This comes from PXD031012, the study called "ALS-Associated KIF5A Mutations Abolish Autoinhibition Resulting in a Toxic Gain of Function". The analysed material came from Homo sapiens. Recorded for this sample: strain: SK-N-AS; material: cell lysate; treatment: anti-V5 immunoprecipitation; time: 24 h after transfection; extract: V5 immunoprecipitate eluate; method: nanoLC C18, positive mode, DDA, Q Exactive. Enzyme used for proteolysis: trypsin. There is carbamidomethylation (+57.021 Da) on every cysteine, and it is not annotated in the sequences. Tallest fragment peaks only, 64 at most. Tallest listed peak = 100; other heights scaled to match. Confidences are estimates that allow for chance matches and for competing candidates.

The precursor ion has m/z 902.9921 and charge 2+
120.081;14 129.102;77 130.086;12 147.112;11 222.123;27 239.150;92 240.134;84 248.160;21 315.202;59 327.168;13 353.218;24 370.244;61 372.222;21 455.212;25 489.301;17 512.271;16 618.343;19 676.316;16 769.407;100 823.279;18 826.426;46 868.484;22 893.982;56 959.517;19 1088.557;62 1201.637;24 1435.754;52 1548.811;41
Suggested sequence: QKISFLENNLEQLTK 99%
Modified residues: none | Molecular formula: C80H133N21O26 | Error: -1.9 ppm | Bond coverage: 9 of 14 | Precursor neutral mass: 1803.970 Da | Order not shown by the fragments: Q1-K2, S4-F5, N8-L10, Q12-L13
Peaks accounted for: {"147.112": "y1", "248.160": "y2", "489.301": "y4", "618.343": "y5", "959.517": "y8", "1088.557": "y9", "1201.637": "y10", "1548.811": "y13", "370.244": "b3", "129.102": "y1-H2O", "130.086": "y1-NH3", "239.150": "b2-H2O", "240.134": "b2-NH3", "353.218": "b3-NH3", "893.982": "precursor-H2O++", "120.081": "imm F"}